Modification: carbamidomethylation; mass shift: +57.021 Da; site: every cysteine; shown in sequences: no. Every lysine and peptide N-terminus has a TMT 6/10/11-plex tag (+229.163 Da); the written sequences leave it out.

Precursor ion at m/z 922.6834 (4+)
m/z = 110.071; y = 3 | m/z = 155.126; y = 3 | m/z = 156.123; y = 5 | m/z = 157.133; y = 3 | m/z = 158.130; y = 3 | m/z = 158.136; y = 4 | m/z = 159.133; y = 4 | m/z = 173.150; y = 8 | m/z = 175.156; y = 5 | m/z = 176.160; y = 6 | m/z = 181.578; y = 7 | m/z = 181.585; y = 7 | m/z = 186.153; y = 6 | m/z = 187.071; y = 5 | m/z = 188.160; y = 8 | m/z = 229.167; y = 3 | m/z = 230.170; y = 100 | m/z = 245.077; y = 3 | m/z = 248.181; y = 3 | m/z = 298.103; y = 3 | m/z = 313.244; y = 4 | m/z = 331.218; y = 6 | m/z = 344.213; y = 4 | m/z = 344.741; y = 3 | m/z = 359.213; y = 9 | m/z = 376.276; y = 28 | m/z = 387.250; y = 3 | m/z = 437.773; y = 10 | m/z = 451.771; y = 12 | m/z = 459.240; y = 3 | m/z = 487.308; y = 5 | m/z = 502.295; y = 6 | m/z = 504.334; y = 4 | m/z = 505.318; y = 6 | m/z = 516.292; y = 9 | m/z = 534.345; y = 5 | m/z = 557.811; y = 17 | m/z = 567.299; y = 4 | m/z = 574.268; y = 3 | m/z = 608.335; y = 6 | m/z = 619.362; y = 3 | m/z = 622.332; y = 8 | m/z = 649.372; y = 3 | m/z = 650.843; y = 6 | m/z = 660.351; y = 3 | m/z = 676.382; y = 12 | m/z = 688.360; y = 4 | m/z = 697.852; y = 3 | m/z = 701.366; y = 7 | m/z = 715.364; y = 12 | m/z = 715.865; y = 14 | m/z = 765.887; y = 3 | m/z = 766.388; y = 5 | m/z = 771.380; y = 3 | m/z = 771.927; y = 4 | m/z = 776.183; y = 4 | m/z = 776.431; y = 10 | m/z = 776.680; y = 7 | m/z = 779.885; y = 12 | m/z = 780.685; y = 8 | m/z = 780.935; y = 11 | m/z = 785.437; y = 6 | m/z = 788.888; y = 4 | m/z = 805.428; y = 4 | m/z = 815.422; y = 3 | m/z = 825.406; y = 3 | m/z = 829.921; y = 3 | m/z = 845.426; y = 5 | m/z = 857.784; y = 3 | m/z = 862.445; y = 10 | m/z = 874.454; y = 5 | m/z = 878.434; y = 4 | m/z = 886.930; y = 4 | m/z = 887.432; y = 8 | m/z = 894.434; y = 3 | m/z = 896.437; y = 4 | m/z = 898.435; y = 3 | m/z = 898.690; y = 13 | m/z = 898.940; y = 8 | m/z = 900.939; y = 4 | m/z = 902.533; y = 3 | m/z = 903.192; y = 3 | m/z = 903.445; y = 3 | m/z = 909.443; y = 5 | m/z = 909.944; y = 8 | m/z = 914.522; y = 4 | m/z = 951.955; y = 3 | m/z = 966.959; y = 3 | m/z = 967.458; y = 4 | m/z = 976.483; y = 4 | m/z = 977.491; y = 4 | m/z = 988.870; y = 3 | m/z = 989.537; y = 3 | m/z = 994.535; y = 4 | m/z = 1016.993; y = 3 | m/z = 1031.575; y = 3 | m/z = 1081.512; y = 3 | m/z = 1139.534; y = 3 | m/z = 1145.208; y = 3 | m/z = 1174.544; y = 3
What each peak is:
mz,ion
376.276,y1
505.318,y2
619.362,y3
676.382,y4
805.428,y5
862.445,y6
976.483,y7
909.443,y14^2
966.959,y15^2
359.213,b1
387.250,b3^2
902.533,b4
451.771,b4^2
1031.575,b5
516.292,b5^2
487.308,y2-18
845.426,y6-17
900.939,y14-17^2
557.811,b6-98^2
622.332,b7-98^2
650.843,b8-98^2
715.364,b9-98^2
779.885,b10-98^2
886.930,b12-98^2
331.218,a1
230.170,whole tag
715.865,b9-98^2+i
887.432,b12-98^2+i
909.944,y14^2+i
967.458,y15^2+i
977.491,y7+i
Call: EKGEET[Phospho]EGEEVDEQGEIERNGEGNEK
Match confidence: secure
Modifications: phosphorylation on T6
Elemental formula: C139[13C]12H243N37[15N]3O64P
Theoretical neutral mass: 3686.7041 Da
Intensity explained: 51%
Cleavages seen: 13 of 25
Taxon: Plasmodium falciparum
Neutral mass: 3686.704 Da

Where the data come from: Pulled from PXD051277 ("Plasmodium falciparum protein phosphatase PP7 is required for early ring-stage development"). Sample organism: Plasmodium falciparum 3D7. Sample conditions: strain: 3D7 DiCre PP7-HA:loxP; material: schizonts (saponin-lysed parasite pellet); medium: RPMI 1640 with Albumax II in human erythrocytes; extract: SMOAC phosphopeptide enrichment, basic reversed-phase fractionation; tmt channels: vehicle (DMSO) vs rapamycin-induced PP7 disruption, 5 each; fraction: fraction 4. The proteins underwent trypsin digestion. Mass spectrometer Orbitrap Eclipse, fragmentation HCD.